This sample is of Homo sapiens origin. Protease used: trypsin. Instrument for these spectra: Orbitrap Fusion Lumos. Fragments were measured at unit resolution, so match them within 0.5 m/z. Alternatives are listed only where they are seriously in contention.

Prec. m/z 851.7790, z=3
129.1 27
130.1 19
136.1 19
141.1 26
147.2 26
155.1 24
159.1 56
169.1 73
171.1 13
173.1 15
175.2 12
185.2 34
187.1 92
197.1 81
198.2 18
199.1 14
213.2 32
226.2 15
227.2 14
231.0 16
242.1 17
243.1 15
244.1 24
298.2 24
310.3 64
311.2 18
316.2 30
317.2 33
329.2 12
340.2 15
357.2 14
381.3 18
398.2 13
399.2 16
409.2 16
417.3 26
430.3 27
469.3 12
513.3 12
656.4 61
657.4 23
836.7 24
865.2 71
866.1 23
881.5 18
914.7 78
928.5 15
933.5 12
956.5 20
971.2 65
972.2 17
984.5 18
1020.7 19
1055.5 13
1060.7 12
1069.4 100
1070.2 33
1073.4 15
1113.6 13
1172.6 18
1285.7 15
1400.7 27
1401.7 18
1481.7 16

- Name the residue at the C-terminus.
  Residue: lysine (K).

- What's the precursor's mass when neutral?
  A neutral mass of 2552.315 Da follows from (m/z − 1.00728) × 3.

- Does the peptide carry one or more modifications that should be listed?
  No.

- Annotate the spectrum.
  y1 +K	147.2
y3 +GL	317.2
y4 +L	430.3
y6 +PE	656.4
y9 +GRD	984.5
y10 +E	1113.6
y13 +CAL	1400.7
y16^2 +SAL	836.7
y17^2 +G	865.2
y18^2 +V	914.7
y19^2 +I	971.2
y20^2 +V	1020.7
y21^2 +P	1069.4
b2 +GE	187.1
b3 +E	316.2
b4 +T	417.3
y1-H2O	129.1
y2-H2O	242.1
b2-H2O	169.1
b4-H2O	399.2
a2	159.1
y6 isotope	657.4
y13 isotope	1401.7

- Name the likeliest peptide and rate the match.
  GEETPVIVGSALCALEGRDPELGLK
How sure: very high, 99%

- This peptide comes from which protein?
  Elongation factor Tu, mitochondrial (TUFM, P49411), residues 213 to 237.

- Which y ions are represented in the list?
  y1, y3, y4, y6, y9, y10, y13, y16, y17, y18, y19, y20 and y21.